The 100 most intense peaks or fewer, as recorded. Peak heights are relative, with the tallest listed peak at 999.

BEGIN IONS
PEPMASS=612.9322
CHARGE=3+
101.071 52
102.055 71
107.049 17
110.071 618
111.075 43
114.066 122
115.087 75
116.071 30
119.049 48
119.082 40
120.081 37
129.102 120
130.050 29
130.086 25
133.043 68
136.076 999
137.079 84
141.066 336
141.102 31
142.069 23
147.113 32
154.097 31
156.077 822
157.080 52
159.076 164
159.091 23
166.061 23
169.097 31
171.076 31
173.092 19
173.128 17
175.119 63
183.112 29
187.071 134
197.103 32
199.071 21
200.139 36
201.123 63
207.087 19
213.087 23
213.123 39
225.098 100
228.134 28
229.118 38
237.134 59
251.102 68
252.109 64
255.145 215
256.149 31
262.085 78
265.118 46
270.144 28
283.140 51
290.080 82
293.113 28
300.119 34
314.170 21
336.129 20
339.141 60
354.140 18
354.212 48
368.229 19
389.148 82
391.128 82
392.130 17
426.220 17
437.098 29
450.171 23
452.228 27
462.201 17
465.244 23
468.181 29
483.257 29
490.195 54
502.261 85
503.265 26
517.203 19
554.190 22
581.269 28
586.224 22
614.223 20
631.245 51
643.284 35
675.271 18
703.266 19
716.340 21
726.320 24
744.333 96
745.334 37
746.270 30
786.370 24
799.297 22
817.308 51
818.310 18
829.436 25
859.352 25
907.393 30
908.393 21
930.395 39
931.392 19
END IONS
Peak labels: y1 +H = 156.08 | y2 +V = 255.15 | y3 +V = 354.21 | y4 +E = 483.26 | y5 +C(+57.02) = 643.28 | y6 +T = 744.33 | y7 +Y = 907.39 | b2 +AD = 187.07 | b6 = 703.27 | b7 +N = 817.31 | b8 +L = 930.40 | y2-H2O = 237.13 | y4-H2O = 465.24 | y6-H2O = 726.32 | b7-H2O = 799.30 | a2 = 159.08 | a6 = 675.27 | internal SH-CO = 197.10 | internal NL-CO = 200.14 | internal EV-CO = 201.12 | internal SH-H2O = 207.09 | internal SH = 225.10 | internal NL = 228.13 | internal EV = 229.12 | internal HN = 252.11 | internal TC(+57.02) = 262.09 | internal YT = 265.12 | internal C(+57.02)E = 290.08 | internal YE = 293.11 | internal ESH-H2O = 336.13 | internal SHN = 339.14 | internal ESH = 354.14 | internal C(+57.02)EV = 389.15 | internal TC(+57.02)E = 391.13 | internal SHNL = 452.23 | internal ESHN = 468.18 | internal TC(+57.02)EV = 490.20 | internal YESH = 517.20 | internal YTC(+57.02)E = 554.19 | imm. E = 102.06 | imm. H = 110.07 | imm. C(cam) = 133.04 | imm. Y = 136.08 | imm. H+i = 111.08 | imm. Y+i = 137.08 | y1+i = 157.08 | y2+i = 256.15 | internal TC(+57.02)E+i = 392.13 | y6+i = 745.33 | b7+i = 818.31 | y7+i = 908.39 | b8+i = 931.39
Possible sequences:
- ADYESHNLYTC(+57.02)EVVH (99%)
Molecular formula: C79H113N21O28S
Calculated mass: 1835.7785 Da
Cleavages seen: 10 of 14
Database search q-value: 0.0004
Measured neutral mass: 1835.775 Da
Specificity: one end was not made by the enzyme

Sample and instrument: The sample was prepared from Rattus norvegicus. Recorded for this sample: method: nanoLC-MS/MS, data-dependent acquisition, label-free. The peptides come from proteins digested with trypsin.